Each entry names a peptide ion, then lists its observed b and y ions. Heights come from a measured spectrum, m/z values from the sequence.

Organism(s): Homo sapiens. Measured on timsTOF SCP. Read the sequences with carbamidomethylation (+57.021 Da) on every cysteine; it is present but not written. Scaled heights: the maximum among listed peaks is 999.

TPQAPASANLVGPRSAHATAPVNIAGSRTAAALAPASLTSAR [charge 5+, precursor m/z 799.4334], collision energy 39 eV
  327.166 -> 379 [b_3]
  398.203 -> 227 [b_4]
  401.725 -> 999 [y_8^2]
  434.236 -> 719 [y_4]
  547.320 -> 182 [y_5]
  634.352 -> 310 [y_6]
  705.389 -> 212 [y_7]
  800.942 -> 454 [y_17^2]
  802.442 -> 507 [y_8]
  838.405 -> 333 [b_9]
  863.953 -> 394 [b_18^2]
  873.479 -> 484 [y_9]
  893.003 -> 583 [y_19^2]
  999.558 -> 303 [y_21^2]
  1083.603 -> 68 [y_23^2]
  1447.765 -> 68 [b_15]

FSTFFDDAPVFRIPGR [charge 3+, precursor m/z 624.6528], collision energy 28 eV
  235.108 -> 462 [b_2]
  329.193 -> 793 [y_3]
  336.155 -> 339 [b_3]
  442.277 -> 487 [y_4]
  483.224 -> 759 [b_4]
  506.806 -> 999 [y_9^2]
  564.320 -> 586 [y_10^2]
  621.833 -> 875 [y_11^2]
  630.292 -> 305 [b_5]
  695.367 -> 826 [y_12^2]
  745.319 -> 91 [b_6]
  768.902 -> 495 [y_13^2]
  819.425 -> 471 [y_14^2]
  862.941 -> 173 [y_15^2]
  941.568 -> 429 [y_8]

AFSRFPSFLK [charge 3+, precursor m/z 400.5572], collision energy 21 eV
  407.265 -> 301 [y_3]
  447.763 -> 999 [y_7^2]
  491.279 -> 602 [y_8^2]
  564.814 -> 349 [y_9^2]
  591.350 -> 518 [y_5]
  609.314 -> 722 [b_5]

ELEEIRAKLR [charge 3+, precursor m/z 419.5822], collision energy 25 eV
  288.203 -> 353 [y_2]
  378.764 -> 735 [y_6^2]
  416.298 -> 345 [y_3]
  421.224 -> 330 [b_7^2]
  443.285 -> 389 [y_7^2]
  485.272 -> 889 [b_8^2]
  487.335 -> 330 [y_4]
  507.806 -> 999 [y_8^2]
  643.436 -> 367 [y_5]

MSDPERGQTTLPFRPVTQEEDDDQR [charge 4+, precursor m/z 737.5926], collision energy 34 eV
  219.080 -> 483 [b_2]
  303.178 -> 649 [y_2]
  334.107 -> 999 [b_3]
  431.159 -> 158 [b_4]
  552.243 -> 300 [b_10^2]
  648.258 -> 158 [y_5]
  777.301 -> 333 [y_6]
  817.874 -> 441 [y_13^2]
  866.400 -> 508 [y_14^2]

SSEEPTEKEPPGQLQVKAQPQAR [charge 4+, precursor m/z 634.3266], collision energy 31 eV
  304.114 -> 354 [b_3]
  433.157 -> 881 [b_4]
  449.267 -> 902 [y_8^2]
  471.267 -> 537 [y_4]
  599.326 -> 247 [y_5]
  633.867 -> 774 [y_11^2]
  670.363 -> 408 [y_6]
  710.905 -> 623 [y_13^2]
  759.431 -> 591 [y_14^2]
  798.458 -> 354 [y_7]
  823.952 -> 999 [y_15^2]
  897.526 -> 387 [y_8]
  1138.669 -> 473 [y_10]

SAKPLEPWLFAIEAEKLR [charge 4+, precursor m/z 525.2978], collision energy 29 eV
  416.298 -> 692 [y_3]
  616.378 -> 472 [y_5]
  626.351 -> 999 [b_6]
  745.420 -> 692 [y_6]
  858.504 -> 362 [y_7]
  909.483 -> 582 [b_8]
  929.541 -> 593 [y_8]
  1076.610 -> 274 [y_9]

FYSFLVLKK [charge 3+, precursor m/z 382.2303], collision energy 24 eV
  275.208 -> 634 [y_2]
  311.139 -> 97 [b_2]
  388.292 -> 440 [y_3]
  398.171 -> 999 [b_3]
  487.360 -> 892 [y_4]
  600.444 -> 601 [y_5]
  747.513 -> 548 [y_6]
  834.545 -> 548 [y_7]

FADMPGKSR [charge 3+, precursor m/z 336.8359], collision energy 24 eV
  219.113 -> 326 [b_2]
  262.151 -> 459 [y_2]
  272.664 -> 681 [y_5^2]
  334.140 -> 266 [b_3]
  390.246 -> 503 [y_3]
  447.267 -> 392 [y_4]
  544.320 -> 999 [y_5]
  675.361 -> 385 [y_6]
  790.388 -> 252 [y_7]

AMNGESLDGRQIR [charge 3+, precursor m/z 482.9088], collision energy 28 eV
  203.085 -> 92 [b_2]
  315.196 -> 999 [y_5^2]
  372.709 -> 290 [y_6^2]
  374.149 -> 331 [b_4]
  416.262 -> 276 [y_3]
  429.251 -> 465 [y_7^2]
  472.767 -> 893 [y_8^2]
  503.192 -> 239 [b_5]
  537.289 -> 138 [y_9^2]
  565.799 -> 695 [y_10^2]
  580.262 -> 424 [b_11^2]
  622.821 -> 944 [y_11^2]
  629.384 -> 437 [y_5]
  688.341 -> 580 [y_12^2]
  744.411 -> 322 [y_6]
  857.495 -> 262 [y_7]

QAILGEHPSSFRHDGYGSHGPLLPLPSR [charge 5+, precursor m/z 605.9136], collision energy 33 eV
  200.103 -> 211 [b_2]
  262.151 -> 182 [y_2]
  285.174 -> 252 [y_5^2]
  313.187 -> 160 [b_3]
  359.204 -> 246 [y_3]
  472.288 -> 274 [y_4]
  543.825 -> 265 [y_10^2]
  569.341 -> 999 [y_5]
  587.341 -> 160 [y_11^2]
  682.425 -> 207 [y_6]
  795.509 -> 105 [y_7]
  892.561 -> 160 [y_8]
  949.583 -> 153 [y_9]
  970.456 -> 99 [b_18^2]
  1086.642 -> 61 [y_10]

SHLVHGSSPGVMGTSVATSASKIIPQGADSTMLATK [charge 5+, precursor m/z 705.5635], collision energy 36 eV
  225.098 -> 135 [b_2]
  248.160 -> 315 [y_2]
  287.658 -> 428 [b_5^2]
  319.198 -> 428 [y_3]
  338.182 -> 676 [b_3]
  403.201 -> 428 [b_8^2]
  432.282 -> 233 [y_4]
  437.251 -> 413 [b_4]
  451.728 -> 751 [b_9^2]
  469.237 -> 413 [y_9^2]
  480.238 -> 466 [b_10^2]
  529.773 -> 398 [b_11^2]
  563.322 -> 518 [y_5]
  574.310 -> 451 [b_5]
  595.293 -> 556 [b_12^2]
  610.303 -> 999 [y_12^2]
  623.803 -> 473 [b_13^2]
  664.370 -> 481 [y_6]
  674.327 -> 518 [b_14^2]
  718.363 -> 323 [b_7]
  723.387 -> 218 [y_14^2]
  751.402 -> 293 [y_7]
  802.896 -> 496 [b_17^2]
  805.395 -> 165 [b_8]
  830.951 -> 428 [y_16^2]
  853.420 -> 436 [b_18^2]
  866.429 -> 383 [y_8]
  866.469 -> 300 [y_17^2]
  909.985 -> 526 [y_18^2]
  959.469 -> 631 [b_10]
  994.487 -> 188 [y_10]
  1045.562 -> 436 [y_21^2]
  1058.538 -> 233 [b_11]
  1122.546 -> 150 [y_11]
  1219.599 -> 188 [y_12]

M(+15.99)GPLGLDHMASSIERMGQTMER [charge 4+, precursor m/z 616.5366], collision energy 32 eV
  361.169 -> 712 [y_6^2]
  419.200 -> 643 [b_8^2]
  504.739 -> 821 [y_8^2]
  520.239 -> 524 [b_10^2]
  536.250 -> 435 [y_4]
  569.261 -> 999 [y_9^2]
  607.271 -> 574 [b_12^2]
  625.803 -> 673 [y_10^2]
  669.319 -> 801 [y_11^2]
  700.333 -> 247 [b_7]
  712.835 -> 544 [y_12^2]
  721.330 -> 979 [y_6]
  748.353 -> 772 [y_13^2]
  813.873 -> 663 [y_14^2]
  837.392 -> 257 [b_8]
  852.370 -> 435 [y_7]
  882.403 -> 791 [y_15^2]
  939.916 -> 89 [y_16^2]

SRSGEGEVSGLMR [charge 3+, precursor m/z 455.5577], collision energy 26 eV
  282.152 -> 386 [y_5^2]
  306.159 -> 159 [y_2]
  331.172 -> 146 [b_3]
  388.194 -> 184 [b_4]
  419.243 -> 78 [y_3]
  476.265 -> 610 [y_4]
  489.240 -> 240 [y_9^2]
  517.237 -> 292 [b_5]
  563.297 -> 999 [y_5]
  574.258 -> 946 [b_6]
  662.365 -> 392 [y_6]
  703.301 -> 787 [b_7]
  791.408 -> 202 [y_7]
  802.369 -> 380 [b_8]